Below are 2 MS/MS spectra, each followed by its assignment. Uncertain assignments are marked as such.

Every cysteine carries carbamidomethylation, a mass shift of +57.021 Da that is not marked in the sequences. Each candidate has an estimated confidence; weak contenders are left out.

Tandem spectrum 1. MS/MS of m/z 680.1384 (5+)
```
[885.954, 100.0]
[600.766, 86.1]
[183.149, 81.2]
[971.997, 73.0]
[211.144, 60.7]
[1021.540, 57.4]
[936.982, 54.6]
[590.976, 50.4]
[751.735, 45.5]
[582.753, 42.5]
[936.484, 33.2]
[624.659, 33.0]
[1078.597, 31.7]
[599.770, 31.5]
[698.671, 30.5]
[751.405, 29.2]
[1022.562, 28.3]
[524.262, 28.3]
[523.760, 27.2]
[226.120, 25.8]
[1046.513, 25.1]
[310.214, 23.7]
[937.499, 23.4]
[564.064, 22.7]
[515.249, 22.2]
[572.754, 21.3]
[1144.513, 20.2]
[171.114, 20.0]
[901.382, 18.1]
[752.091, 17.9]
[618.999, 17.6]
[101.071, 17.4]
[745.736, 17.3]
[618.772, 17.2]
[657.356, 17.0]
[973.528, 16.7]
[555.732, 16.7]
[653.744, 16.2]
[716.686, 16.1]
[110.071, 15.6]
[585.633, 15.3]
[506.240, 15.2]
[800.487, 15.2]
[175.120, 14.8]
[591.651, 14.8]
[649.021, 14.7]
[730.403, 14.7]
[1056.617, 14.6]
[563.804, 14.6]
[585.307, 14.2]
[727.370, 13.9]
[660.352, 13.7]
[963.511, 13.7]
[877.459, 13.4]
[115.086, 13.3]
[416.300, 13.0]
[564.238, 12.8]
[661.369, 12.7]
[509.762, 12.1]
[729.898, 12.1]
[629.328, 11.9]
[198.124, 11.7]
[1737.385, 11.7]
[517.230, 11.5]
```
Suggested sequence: GSAS(ph)PHKSSPQPLVATPSQHHQQQQQQIKR picked at isotope +1 [low, 50%]; or GSASPHKSS(ph)PQPLVATPSQHHQQQQQQIKR picked at isotope +1 [very low, 20%]; or GS(ph)ASPHKSSPQPLVATPSQHHQQQQQQIKR picked at isotope +1 [very low, 10%]; or GSASPHKS(ph)SPQPLVATPSQHHQQQQQQIKR picked at isotope +1 [very low, 5%]
The site of the modification is ambiguous.
Source protein: CXXC-type zinc finger protein 1 (CXXC1, Q9P0U4)
Peak labels (top candidate):
101.071,immonium Q
110.071,immonium H
175.120,y1
310.214,internal PLV
416.300,y3
523.760,b11-H3PO4 2+
524.262,b11-H3PO4 2+ iso1
564.238,b11-NH3 2+
590.976,y14 3+
624.659,y15 3+
660.352,prec-H3PO4 5+
661.369,y10 2+
729.898,y11 2+
730.403,y11 2+ iso1
751.405,y19 3+
751.735,y19 3+ iso1
800.487,y6
877.459,y14-NH3 2+
885.954,y14 2+
936.484,y15 2+
936.982,y15 2+ iso1
971.997,y16 2+
1021.540,y17 2+
1046.513,b11-H3PO4

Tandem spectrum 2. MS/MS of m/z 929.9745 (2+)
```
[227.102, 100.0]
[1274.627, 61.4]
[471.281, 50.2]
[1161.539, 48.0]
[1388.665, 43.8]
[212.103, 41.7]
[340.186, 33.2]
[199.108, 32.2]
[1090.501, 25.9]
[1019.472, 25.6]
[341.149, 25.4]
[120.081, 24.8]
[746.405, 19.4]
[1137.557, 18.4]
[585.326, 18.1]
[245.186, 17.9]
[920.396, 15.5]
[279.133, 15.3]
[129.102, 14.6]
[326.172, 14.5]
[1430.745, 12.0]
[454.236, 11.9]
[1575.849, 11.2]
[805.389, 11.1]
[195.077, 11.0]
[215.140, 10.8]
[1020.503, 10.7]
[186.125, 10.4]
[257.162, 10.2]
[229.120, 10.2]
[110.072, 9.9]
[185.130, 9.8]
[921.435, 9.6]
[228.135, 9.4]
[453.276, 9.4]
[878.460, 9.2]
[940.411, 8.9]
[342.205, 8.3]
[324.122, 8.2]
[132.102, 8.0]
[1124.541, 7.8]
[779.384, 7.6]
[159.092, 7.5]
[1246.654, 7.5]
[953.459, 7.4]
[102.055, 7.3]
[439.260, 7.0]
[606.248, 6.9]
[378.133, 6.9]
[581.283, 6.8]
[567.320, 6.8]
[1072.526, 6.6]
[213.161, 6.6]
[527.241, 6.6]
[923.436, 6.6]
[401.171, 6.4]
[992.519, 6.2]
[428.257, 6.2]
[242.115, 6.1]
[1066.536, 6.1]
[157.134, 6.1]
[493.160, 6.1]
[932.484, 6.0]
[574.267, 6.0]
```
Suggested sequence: GKEIDFDDVAAINPELL [high, 99%]
Calculated monoisotopic mass: 1857.9360 Da
Matched intensity: 47%
Cleavages seen: 11 of 16
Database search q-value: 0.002
Source protein: Kinesin-like protein KIF2C (KIF2C, Q99661)
Peak labels:
102.055,immonium E
120.081,immonium F
132.102,y1
186.125,b2
245.186,y2
340.186,internal PEL
341.149,internal NPE
378.133,internal DFD
428.257,b4
453.276,y4-H2O
471.281,y4
493.160,internal DFDD
567.320,y5-H2O
581.283,b11 2+
585.326,y5
805.389,b7
920.396,b8
1019.472,b9
1090.501,b10
1161.539,b11
1274.627,b12
1388.665,b13

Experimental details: Organism of origin: Homo sapiens. The digesting enzyme was trypsin. Data were collected with HCD fragmentation on LTQ Orbitrap Elite.